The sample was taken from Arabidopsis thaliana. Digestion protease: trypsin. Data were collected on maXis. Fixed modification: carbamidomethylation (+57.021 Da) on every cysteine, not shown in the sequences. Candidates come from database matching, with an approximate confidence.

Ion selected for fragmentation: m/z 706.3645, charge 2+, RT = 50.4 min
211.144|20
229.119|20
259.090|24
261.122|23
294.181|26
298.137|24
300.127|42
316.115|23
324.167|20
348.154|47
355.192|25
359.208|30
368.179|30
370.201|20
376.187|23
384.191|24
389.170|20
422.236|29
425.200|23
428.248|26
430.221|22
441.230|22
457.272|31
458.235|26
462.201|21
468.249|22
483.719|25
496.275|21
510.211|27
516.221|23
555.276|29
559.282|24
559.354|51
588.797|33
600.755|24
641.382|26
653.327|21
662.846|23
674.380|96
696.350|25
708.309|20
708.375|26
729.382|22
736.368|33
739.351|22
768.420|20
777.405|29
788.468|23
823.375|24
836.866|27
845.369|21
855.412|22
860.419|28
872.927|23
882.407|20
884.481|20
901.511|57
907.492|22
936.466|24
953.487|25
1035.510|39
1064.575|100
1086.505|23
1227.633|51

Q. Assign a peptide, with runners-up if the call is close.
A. SPYYNIDLTGIR
Estimated probability: 0.99

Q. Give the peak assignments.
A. b3 348.154, y5 559.354, y11++ 662.846, y6 674.380, y8-NH3 884.481, y8 901.511, y9 1064.575, y10 1227.633